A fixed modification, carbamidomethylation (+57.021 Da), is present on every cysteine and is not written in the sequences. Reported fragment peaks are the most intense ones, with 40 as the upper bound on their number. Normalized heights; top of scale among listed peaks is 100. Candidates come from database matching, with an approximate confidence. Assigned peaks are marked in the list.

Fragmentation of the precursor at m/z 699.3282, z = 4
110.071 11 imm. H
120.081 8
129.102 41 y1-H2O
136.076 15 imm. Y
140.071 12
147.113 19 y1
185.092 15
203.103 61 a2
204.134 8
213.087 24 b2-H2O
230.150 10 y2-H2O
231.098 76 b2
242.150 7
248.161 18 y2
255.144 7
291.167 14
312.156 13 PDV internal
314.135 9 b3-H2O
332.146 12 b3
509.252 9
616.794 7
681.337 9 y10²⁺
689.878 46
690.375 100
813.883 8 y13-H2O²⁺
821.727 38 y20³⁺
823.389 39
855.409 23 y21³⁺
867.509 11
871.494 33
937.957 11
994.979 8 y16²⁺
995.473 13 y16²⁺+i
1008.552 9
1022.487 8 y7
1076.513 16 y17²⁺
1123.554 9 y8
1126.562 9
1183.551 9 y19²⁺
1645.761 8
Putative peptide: TETPDVYDTKPGETHTYYWYVTK
Confidence: very likely, 90%
Chemical formula: C129H180N28O42; Calculated mass: 2793.2810 Da; Bonds covered: 10 of 22; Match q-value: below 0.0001; Residues the ladder does not order: T1-E2, D5-V6, D8-E13, T14-H15, Y17-V21

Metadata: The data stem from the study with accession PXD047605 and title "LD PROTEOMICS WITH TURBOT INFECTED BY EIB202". This one is from Scophthalmus maximus. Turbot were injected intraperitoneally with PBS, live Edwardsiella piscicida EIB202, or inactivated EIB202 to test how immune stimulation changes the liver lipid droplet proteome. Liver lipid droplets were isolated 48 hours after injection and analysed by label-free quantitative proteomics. Proteins were subjected to digestion with trypsin. The fragmentation method was HCD, and the measurements were made on Q Exactive HF.